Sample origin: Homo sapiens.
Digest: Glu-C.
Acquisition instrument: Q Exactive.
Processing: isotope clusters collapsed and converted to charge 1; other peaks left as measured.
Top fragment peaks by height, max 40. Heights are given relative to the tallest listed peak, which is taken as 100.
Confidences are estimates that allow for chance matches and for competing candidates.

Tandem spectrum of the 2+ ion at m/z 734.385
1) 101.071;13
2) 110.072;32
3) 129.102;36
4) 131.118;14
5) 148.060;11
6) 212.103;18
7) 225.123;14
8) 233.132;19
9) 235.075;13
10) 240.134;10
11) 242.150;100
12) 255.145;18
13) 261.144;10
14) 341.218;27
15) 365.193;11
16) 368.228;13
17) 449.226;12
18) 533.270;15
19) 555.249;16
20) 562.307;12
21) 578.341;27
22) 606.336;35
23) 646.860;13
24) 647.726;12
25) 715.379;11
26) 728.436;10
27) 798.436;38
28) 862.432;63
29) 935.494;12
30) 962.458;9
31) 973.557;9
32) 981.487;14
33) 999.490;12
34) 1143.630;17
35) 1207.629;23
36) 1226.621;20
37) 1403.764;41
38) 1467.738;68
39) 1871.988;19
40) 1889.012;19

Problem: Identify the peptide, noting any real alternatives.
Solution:
  IQVQHPAAKSM(ox)IE [0.99]

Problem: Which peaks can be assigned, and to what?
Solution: 242.150 [b2] | 862.432 [y8] | 798.436 [y8-CH4SO] | 606.336 [b5] | 110.072 [H immonium] | 578.341 [a5] | 341.218 [b3] | 1207.629 [b11] | 1226.621 [y11] | 1143.630 [b11-CH4SO] | 981.487 [y9-H2O] | 225.123 [b2-NH3] | 368.228 [PAAK internal] | 235.075 [SM(ox) internal] | 101.071 [Q immonium] | 935.494 [y9-CH4SO] | 999.490 [y9] | 365.193 [VQH internal] | 148.060 [y1] | 261.144 [y2] | 240.134 [PAA internal] | 973.557 [b9]

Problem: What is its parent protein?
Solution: T-complex protein 1 subunit gamma (CCT3, P49368), residues 70 to 82.

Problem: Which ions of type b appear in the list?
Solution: b2, b3, b5, b9 and b11.

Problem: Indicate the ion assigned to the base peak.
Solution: Ion: b2. m/z: 242.150. Corresponds to the first 2 residues (IQ), charge 1+.

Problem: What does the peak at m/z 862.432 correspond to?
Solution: That peak, m/z 862.432, is y8: the last 8 residues (PAAKSMIE), charge 1+.